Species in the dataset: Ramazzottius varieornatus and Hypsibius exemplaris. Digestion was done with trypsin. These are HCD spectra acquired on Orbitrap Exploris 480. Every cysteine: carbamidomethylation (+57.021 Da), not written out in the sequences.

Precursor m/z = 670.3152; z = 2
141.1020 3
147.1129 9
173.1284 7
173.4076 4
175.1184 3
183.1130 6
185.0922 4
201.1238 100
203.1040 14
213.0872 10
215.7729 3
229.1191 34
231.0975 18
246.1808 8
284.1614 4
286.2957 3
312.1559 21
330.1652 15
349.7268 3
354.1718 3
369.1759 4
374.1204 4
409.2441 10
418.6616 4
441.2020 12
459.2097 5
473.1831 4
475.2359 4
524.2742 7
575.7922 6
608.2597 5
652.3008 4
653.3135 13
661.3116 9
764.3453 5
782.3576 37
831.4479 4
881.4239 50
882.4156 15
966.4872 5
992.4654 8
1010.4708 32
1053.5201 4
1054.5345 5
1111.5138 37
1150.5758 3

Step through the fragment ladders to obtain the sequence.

The precursor ion (m/z 670.3152, charge 2+) has a neutral mass of 1338.616 Da.

The y-ion series, read from the C-terminus, with a start of 19.018 (water plus a proton):
y1 147.1129: +128.0951 = K
y2 246.1808: +99.0679 = V
y3 409.2441: +163.0633 = Y
y4 524.2742: +115.0301 = D
y5 653.3135: +129.0393 = E
y6 782.3576: +129.0441 = E
y7 881.4239: +99.0663 = V
y8 1010.4708: +129.0469 = E
y9 1111.5138: +101.0430 = T
Last y ion to whole peptide (MH+): 228.11 = a gap consistent with D + L/I, or E + V, or M + P

b series, N-terminal end first, starting from the mass of a proton (1.007):
b2 229.1191: +228.1118 = a gap consistent with D + L/I, or E + V, or M + P
b3 330.1652: +101.0461 = T
b4 459.2097: +129.0445 = E

So far the sequence reads [228.1118]TEVEEDYVK, with masses in place of the unread parts.

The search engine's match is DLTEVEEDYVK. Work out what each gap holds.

Gap 228.1118 -> DL (228.111)
The peptide's calculated mass is 1338.619 Da.

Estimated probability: 99%
Fragment annotation: 201.1238 -> a2, 881.4239 -> y7, 782.3576 -> y6, 1111.5138 -> y9, 229.1191 -> b2, 1010.4708 -> y8, 312.1559 -> b3-H2O, 231.0975 -> int(TE), 330.1652 -> b3, 203.1040 -> int(TE-CO), 653.3135 -> y5, 441.2020 -> b4-H2O, 213.0872 -> int(TE-H2O), 409.2441 -> y3, 147.1129 -> y1, 661.3116 -> precursor-H2O 2+, 992.4654 -> y8-H2O, 246.1808 -> y2, 524.2742 -> y4, 764.3453 -> y6-H2O, 459.2097 -> b4, 374.1204 -> int(EED)